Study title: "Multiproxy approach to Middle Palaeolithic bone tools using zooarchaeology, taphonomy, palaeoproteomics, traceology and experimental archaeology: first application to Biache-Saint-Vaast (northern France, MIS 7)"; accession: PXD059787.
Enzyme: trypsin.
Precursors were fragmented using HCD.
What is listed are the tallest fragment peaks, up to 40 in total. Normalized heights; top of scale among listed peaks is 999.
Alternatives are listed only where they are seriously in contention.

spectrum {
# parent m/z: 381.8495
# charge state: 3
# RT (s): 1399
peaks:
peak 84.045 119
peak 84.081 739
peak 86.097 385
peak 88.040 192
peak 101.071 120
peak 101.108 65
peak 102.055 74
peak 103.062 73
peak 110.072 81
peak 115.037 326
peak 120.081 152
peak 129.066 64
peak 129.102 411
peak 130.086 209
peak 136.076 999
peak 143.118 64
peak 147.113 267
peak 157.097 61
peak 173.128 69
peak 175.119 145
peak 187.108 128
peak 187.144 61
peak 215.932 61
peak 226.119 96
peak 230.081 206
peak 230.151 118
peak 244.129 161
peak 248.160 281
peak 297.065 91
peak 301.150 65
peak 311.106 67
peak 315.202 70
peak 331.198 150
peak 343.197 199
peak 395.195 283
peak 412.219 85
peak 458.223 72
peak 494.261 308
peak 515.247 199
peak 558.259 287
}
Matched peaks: {"y1 +K": 147.113, "y2 +T": 248.160, "y3 +M[+15.9949]": 395.195, "y4 +Y": 558.259, "b2 +KD": 244.129, "b3 +V": 343.197, "b4 +D": 458.223, "b5 +G": 515.247, "y1-H2O": 129.102, "y1-NH3": 130.086, "y2-H2O": 230.151, "y3-CH4SO": 331.198, "y4-CH4SO": 494.261, "b2-H2O": 226.119, "a1": 101.108, "a3": 315.202, "internal GA-CO": 101.071, "internal GA": 129.066, "internal YM[+15.9949]": 311.106, "immonium K-NH3": 84.081, "immonium D": 88.040, "immonium Y": 136.076}
Hits:
1. KDVDGAYM[+15.9949]TK	99%
Theoretical neutral mass: 1142.5278 Da
Precursor mass error: -1.0 ppm
Intensity explained: 70%
Backbone bonds with an ion: 8 of 9
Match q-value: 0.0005